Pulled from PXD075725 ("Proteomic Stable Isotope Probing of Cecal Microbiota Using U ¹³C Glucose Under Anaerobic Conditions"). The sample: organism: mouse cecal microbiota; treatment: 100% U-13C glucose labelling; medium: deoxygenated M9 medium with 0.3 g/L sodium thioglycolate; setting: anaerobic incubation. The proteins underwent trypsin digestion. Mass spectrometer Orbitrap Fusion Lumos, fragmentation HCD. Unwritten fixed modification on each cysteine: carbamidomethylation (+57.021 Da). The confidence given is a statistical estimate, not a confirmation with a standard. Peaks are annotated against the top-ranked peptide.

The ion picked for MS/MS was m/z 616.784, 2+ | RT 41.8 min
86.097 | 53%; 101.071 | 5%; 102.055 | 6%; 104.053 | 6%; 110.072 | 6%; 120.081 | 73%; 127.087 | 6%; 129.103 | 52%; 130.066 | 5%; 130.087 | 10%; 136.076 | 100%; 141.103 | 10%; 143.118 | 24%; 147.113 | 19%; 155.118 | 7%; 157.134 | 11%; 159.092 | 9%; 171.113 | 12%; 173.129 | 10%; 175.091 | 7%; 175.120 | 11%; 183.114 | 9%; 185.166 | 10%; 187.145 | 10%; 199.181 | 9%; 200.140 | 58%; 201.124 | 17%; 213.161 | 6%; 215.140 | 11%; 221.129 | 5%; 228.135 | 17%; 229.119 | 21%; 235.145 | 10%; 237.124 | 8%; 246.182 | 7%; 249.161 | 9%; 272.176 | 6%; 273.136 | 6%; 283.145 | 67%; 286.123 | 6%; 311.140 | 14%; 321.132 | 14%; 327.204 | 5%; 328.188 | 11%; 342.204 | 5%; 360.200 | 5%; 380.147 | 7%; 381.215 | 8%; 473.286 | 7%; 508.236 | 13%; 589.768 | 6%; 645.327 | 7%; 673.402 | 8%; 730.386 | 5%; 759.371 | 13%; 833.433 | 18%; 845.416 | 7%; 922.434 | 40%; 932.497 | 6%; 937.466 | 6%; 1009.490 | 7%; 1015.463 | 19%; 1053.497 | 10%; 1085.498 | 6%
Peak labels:
| m/z | ion |
|---|---|
| 136.076 | imm Y |
| 120.081 | imm F |
| 283.145 | a2 |
| 129.103 | y1-H2O |
| 922.434 | y7 |
| 147.113 | y1 |
| 311.140 | b2 |
| 759.371 | y6 |
| 130.087 | y1-NH3 |
| 381.215 | y3 |
| 645.327 | y5 |
| 1085.498 | y8 |
Peptide candidates:
- FYYNTYSFK	very strong, 99%
Modifications: none
Theoretical neutral mass: 1231.5550 Da
Share of listed intensity explained: 42%
Bond coverage: 6 of 8
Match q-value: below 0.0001